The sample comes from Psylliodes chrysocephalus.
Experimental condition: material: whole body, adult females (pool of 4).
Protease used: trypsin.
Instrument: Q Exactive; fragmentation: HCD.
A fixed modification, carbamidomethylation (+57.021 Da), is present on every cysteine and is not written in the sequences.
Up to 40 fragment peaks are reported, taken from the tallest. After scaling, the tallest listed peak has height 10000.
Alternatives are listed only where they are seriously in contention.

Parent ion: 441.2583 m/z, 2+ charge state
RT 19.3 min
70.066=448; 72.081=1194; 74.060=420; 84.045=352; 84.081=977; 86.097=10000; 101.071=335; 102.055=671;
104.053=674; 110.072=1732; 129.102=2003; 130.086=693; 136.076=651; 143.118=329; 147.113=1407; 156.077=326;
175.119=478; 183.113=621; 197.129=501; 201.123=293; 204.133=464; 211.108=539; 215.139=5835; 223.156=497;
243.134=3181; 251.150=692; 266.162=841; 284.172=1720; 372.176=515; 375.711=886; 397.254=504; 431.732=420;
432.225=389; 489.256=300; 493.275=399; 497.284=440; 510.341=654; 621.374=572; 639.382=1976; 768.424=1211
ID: LEELLHK
Probability: 99%
Mods: none
Molecular formula: C40H68N10O12
Error: +0.3 ppm
Cleavages seen: 6 of 6
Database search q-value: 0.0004
Protein match: Titin (PSYICH_LOCUS13344, A0A9P0D1M7)
Location: 3637-3643
Precursor neutral mass: 880.502 Da
Peak annotations:
70.066=448 [unknown]; 72.081=1194 [unknown]; 74.060=420 [unknown]; 84.045=352 [imm(E-H2O)]; 84.081=977 [imm(K-NH3)]; 86.097=10000 [imm(L/I)]; 101.071=335 [unknown]; 102.055=671 [imm(E)];
104.053=674 [unknown]; 110.072=1732 [imm(H)]; 129.102=2003 [y1-H2O]; 130.086=693 [y1-NH3]; 136.076=651 [unknown]; 143.118=329 [unknown]; 147.113=1407 [y1]; 156.077=326 [unknown];
175.119=478 [unknown]; 183.113=621 [unknown]; 197.129=501 [unknown]; 201.123=293 [unknown]; 204.133=464 [unknown]; 211.108=539 [unknown]; 215.139=5835 [a2]; 223.156=497 [int LH-CO];
243.134=3181 [b2]; 251.150=692 [int LH]; 266.162=841 [y2-H2O]; 284.172=1720 [y2]; 372.176=515 [b3]; 375.711=886 [y6-H2O^2]; 397.254=504 [y3]; 431.732=420 [unknown];
432.225=389 [unknown]; 489.256=300 [unknown]; 493.275=399 [int ELLH]; 497.284=440 [unknown]; 510.341=654 [y4]; 621.374=572 [y5-H2O]; 639.382=1976 [y5]; 768.424=1211 [y6]